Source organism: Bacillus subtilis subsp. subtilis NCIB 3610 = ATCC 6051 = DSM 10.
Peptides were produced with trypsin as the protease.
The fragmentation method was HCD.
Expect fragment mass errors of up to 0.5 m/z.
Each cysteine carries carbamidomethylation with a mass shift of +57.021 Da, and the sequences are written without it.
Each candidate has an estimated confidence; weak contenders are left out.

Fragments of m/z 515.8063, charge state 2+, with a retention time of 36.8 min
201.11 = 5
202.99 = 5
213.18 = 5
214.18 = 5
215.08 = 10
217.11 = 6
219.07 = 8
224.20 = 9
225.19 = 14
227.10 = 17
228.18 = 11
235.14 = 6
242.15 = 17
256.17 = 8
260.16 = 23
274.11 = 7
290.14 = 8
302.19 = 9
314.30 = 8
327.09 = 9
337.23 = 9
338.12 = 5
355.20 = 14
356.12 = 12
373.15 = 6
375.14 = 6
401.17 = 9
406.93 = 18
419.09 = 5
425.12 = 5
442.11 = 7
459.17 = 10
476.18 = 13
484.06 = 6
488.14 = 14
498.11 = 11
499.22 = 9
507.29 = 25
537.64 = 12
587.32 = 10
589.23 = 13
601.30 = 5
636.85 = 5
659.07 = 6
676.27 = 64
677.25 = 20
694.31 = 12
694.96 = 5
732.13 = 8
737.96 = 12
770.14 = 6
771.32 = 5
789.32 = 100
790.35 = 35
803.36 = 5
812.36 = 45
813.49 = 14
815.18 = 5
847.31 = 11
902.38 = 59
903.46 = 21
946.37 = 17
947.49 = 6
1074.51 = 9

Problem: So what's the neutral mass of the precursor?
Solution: The m/z less the proton mass (1.00728), all multiplied by 2, is 1029.598 Da.

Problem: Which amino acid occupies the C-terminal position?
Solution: Arginine, written R.

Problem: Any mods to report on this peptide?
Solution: No modifications to list.

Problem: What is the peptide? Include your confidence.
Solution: KLISIWDR
Posterior probability: 0.99
Runners-up: none found

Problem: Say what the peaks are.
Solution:
b2-H2O: 224.20
b2-NH3: 225.19
b2: 242.15
y2: 290.14
a3: 327.09
b3-H2O: 337.23
b3: 355.20
b4-NH3: 425.12
b4: 442.11
y3-NH3: 459.17
y3: 476.18
y4: 589.23
y5: 676.27
y5 13C: 677.25
y6: 789.32
y6 13C: 790.35
y7: 902.38
y7 13C: 903.46

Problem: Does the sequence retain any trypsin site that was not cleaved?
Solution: The peptide has 1, after K1.